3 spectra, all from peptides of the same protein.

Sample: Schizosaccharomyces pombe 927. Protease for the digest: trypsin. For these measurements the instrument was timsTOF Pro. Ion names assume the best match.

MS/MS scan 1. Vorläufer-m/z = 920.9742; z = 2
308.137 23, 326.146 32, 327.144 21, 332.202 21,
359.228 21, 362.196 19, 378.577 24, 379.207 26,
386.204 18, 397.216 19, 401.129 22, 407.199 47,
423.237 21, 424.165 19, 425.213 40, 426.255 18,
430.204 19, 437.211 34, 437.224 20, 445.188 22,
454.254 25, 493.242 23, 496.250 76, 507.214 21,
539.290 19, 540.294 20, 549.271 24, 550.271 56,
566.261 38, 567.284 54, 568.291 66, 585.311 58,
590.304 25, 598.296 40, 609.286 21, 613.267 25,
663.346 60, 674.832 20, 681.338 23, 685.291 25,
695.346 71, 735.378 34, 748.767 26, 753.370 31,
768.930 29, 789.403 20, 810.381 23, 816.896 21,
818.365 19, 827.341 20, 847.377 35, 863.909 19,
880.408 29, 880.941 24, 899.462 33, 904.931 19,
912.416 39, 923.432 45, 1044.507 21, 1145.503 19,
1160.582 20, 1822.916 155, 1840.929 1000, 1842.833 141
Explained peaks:
1840.929 p
496.250 b5
695.346 b7
663.346 y6
550.271 y5
567.284 b6
407.199 b4-H2O
425.213 b4
326.146 b3
549.271 b6-H2O
493.242 y4
308.137 b3-H2O
1160.582 b13-H2O
397.216 a4
539.290 a6
Best match: SHTVAAQGGINAALGNMTK (almost certain, 98%)

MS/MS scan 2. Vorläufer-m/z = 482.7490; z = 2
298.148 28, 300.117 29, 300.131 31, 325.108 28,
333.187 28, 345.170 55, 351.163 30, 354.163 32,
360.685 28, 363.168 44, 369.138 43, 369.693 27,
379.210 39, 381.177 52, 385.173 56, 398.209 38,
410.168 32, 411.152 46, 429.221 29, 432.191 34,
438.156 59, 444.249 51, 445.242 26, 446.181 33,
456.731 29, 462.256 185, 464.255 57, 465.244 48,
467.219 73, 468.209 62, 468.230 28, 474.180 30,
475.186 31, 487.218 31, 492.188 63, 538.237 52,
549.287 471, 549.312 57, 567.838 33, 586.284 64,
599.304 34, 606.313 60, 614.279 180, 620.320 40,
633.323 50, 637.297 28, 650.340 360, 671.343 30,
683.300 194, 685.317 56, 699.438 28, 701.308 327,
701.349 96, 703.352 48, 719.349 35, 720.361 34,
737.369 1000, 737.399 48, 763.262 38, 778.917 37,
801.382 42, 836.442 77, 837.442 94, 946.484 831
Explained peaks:
737.369 y7
549.287 y5
650.340 y6
701.308 b7-H2O
462.256 y4
614.279 b6-H2O
836.442 y8
444.249 y4-H2O
398.209 b4-H2O
719.349 y7-H2O
Best match: QVSTSESVK (almost certain, 99%)

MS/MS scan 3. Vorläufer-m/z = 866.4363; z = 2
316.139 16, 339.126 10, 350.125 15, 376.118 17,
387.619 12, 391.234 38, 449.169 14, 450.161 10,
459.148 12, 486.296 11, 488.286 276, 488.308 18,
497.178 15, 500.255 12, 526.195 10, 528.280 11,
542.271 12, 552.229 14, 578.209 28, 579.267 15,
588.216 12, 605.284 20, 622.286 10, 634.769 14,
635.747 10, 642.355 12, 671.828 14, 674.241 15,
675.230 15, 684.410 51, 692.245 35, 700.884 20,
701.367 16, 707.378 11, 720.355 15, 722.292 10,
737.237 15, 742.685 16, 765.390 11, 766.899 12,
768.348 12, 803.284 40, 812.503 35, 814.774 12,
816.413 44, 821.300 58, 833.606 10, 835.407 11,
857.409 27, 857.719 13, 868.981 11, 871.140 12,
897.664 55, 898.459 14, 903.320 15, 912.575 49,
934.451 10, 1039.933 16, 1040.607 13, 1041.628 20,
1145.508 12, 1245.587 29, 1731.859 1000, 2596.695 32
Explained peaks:
1731.859 p
488.286 y4
821.300 b7
684.410 y6
803.284 b7-H2O
391.234 y3
812.503 y7
692.245 b6
578.209 b5
376.118 internal MDE
316.139 b3-H2O
675.230 b6-NH3
674.241 b6-H2O
449.169 b4
1040.607 y9
642.355 y11²⁺
1145.508 b10
765.390 y13²⁺
Best match: TTMDENEVKPVPPFK (almost certain, 99%)

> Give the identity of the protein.
Probable succinate dehydrogenase [ubiquinone] flavoprotein subunit, mitochondrial (sdh1, Q9UTJ7).

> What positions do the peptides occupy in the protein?
QVSTSESVK (39-47), SHTVAAQGGINAALGNMTK (91-109), TTMDENEVKPVPPFK (624-638).

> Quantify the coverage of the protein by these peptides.
Residues covered: 43; residues in the protein: 641; coverage: 7%.